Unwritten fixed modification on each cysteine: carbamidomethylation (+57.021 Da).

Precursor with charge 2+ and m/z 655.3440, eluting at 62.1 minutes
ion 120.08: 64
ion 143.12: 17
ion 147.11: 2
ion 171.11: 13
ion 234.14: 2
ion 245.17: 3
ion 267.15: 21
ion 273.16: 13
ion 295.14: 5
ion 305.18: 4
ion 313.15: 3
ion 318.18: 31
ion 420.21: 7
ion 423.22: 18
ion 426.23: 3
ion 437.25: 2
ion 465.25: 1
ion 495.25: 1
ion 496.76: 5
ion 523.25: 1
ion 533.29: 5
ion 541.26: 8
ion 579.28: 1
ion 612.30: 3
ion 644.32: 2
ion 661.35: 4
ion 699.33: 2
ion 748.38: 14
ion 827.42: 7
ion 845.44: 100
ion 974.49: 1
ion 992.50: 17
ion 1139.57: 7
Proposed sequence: GIFFPSQLDASK 0.99
Precursor error: +1.6 ppm | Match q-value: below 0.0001 | Source protein: NADP-dependent oxidoreductase domain-containing protein (SMACR_07934, A0A8S8ZDH5) | Residues: 116-127 | Species: Sordaria macrospora | Measured neutral mass: 1308.673 Da
Fragment matches: 147.11 = y1, 234.14 = y2, 305.18 = y3, 420.21 = y4, 533.29 = y5, 661.35 = y6, 748.38 = y7, 845.44 = y8, 423.22 = y8²⁺, 992.50 = y9, 496.76 = y9²⁺, 1139.57 = y10, 171.11 = b2, 318.18 = b3, 465.25 = b4, 644.32 = y6-NH3, 827.42 = y8-H2O, 974.49 = y9-H2O, 143.12 = a2, 437.25 = a4, 267.15 = int(FF-CO), 295.14 = int(FF), 313.15 = int(PSQ), 426.23 = int(PSQL), 541.26 = int(PSQLD), 612.30 = int(PSQLDA), 120.08 = immonium F

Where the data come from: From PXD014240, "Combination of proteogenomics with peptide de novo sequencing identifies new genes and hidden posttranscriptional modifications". The sample comes from Sordaria macrospora. Sample details: strain: R19027 (wild type); genotype: wild type; genome: PRJNA391581; material: mycelium; time: 7 days; medium: BMM liquid medium; method: trypsin digestion, pH 8. Proteins were cut into peptides with trypsin.